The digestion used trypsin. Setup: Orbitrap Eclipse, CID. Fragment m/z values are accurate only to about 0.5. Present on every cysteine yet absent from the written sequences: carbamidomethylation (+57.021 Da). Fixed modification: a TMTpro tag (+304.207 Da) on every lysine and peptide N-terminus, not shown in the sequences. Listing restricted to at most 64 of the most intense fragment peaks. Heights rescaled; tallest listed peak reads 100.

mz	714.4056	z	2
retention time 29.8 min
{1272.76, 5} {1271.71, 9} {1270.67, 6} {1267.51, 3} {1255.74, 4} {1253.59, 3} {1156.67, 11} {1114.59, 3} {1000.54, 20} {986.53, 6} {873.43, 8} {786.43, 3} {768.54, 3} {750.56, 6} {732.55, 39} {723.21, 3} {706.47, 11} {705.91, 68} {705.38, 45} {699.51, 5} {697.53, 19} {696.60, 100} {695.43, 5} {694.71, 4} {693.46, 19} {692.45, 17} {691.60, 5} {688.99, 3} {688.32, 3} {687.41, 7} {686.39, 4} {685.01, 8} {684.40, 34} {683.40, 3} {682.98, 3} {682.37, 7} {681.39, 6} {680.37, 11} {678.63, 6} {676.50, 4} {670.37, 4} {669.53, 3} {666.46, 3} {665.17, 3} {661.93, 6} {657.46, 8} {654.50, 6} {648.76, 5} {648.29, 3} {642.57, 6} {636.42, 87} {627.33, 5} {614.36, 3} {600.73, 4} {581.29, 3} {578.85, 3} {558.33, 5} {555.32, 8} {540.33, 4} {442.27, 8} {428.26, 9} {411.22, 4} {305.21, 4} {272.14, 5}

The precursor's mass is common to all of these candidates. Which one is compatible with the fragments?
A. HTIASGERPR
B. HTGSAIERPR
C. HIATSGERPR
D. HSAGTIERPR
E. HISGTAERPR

HISGTAERPR (E). Matching the b and y ions to the spectrum gives 10 for A, 12 for B, 12 for C, 12 for D and 14 for E.

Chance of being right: 0.99
Interpreted peaks:
y2 272.14
y3 428.26
y7 786.43
y8 873.43
y9 986.53
b1 442.27
b2 555.32
b4 699.51
b7 1000.54
b8 1156.67
b9 1253.59
y3-NH3 411.22
y4-NH3 540.33
a3 614.36
precursor-H2O(2+) 705.38